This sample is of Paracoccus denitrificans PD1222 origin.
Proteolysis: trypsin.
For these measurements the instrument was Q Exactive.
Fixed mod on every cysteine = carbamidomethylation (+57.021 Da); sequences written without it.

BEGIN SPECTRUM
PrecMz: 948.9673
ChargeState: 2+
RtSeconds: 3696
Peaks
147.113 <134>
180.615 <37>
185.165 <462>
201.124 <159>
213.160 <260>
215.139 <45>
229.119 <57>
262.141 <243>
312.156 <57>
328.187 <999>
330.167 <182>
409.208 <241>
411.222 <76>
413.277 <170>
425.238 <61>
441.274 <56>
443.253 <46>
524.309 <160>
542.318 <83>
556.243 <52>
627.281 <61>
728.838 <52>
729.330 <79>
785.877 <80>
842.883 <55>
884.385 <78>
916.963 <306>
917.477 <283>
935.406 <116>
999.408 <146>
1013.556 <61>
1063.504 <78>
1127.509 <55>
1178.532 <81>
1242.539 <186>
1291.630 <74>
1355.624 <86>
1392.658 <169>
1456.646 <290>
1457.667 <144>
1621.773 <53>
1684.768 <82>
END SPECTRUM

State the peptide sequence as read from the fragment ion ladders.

The precursor ion at m/z 948.9673 carries charge 2+, so its neutral mass is 1895.920 Da.

y series, C-terminal end first, starting from the mass of water plus a proton (19.018):
y1 147.113: +128.095 = K
y2 262.141: +115.028 = D
y3 409.208: +147.067 = F
y4 556.243: +147.035 = M(+15.99)
y5 627.281: +71.038 = A
y7 884.385: +257.104 = a gap that fits A + W, or E + Q (order open)
y8 999.408: +115.023 = D
y9 1127.509: +128.101 = K
y10 1242.539: +115.030 = D
y11 1355.624: +113.085 = L/I
y? 1684.768: +329.144 = residues left unassigned
Step from the last y ion to MH+: 212.16 = a gap that fits L/I + V (order open)

b ladder, read from the N-terminal end, beginning with a proton (1.007):
b2 213.160: +212.153 = a gap that fits L/I + V (order open)
b3 328.187: +115.027 = D
b4 441.274: +113.087 = L/I
b5 542.318: +101.044 = T
b? 1013.556: +471.238 = residues left unassigned

Putting the steps together: [212.153]DLTLDKD[257.104]AM(+15.99)FDK. This is not a full sequence. Leu and Ile weigh the same, so both are written L.

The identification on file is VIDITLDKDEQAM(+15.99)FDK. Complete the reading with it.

Gap 212.153 -> VI (212.152)
Gap 257.104 -> EQ (257.101)
Its calculated mass is 1895.919 Da, and the precursor gives 1895.920.

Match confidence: 0.99
Ion assignments: 147.113 [y1], 185.165 [a2], 201.124 [internal-ID-CO], 213.160 [b2], 215.139 [internal-IT], 229.119 [internal-ID], 262.141 [y2], 312.156 [internal-DIT-H2O], 328.187 [b3], 330.167 [internal-DIT], 409.208 [y3], 413.277 [a4], 441.274 [b4], 443.253 [internal-IDIT], 524.309 [b5-H2O], 542.318 [b5], 556.243 [y4], 627.281 [y5], 728.838 [y12^2+], 842.883 [y14^2+], 884.385 [y7], 916.963 [precursor-CH4SO^2+], 935.406 [y8-CH4SO], 999.408 [y8], 1013.556 [b9], 1063.504 [y9-CH4SO], 1127.509 [y9], 1178.532 [y10-CH4SO], 1242.539 [y10], 1355.624 [y11], 1392.658 [y12-CH4SO], 1456.646 [y12], 1684.768 [y14]